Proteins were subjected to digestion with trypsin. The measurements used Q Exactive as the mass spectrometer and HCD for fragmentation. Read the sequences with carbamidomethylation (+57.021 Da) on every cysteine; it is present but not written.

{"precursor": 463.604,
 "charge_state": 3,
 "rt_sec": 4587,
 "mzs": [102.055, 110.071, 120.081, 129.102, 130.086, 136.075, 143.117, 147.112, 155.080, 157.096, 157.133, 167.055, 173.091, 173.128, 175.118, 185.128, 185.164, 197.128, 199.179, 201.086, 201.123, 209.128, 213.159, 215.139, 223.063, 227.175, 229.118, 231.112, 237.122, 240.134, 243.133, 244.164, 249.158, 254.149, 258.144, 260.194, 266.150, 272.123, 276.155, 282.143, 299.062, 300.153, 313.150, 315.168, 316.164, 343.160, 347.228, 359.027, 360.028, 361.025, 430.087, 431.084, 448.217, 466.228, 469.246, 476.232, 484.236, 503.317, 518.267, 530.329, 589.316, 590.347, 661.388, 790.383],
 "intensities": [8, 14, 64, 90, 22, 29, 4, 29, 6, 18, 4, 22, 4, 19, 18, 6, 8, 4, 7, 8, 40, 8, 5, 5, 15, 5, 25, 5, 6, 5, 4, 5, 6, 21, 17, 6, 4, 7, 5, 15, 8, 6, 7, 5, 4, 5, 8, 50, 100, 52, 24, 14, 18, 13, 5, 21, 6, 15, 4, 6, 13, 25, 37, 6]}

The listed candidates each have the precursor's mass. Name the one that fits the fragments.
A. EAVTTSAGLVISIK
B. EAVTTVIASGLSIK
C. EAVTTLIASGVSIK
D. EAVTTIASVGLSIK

The answer is EAVTTLIASGVSIK, option C.

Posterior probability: 0.99
Assignments: 102.06 -> a1 | 129.10 -> y1-H2O | 130.09 -> y1-NH3 | 147.11 -> y1 | 173.09 -> a2 | 201.09 -> b2 | 215.14 -> y4-NH3^2 | 260.19 -> y2 | 282.14 -> b3-H2O | 300.15 -> b3 | 347.23 -> y3 | 484.24 -> b5-H2O | 503.32 -> y5 | 590.35 -> y6 | 661.39 -> y7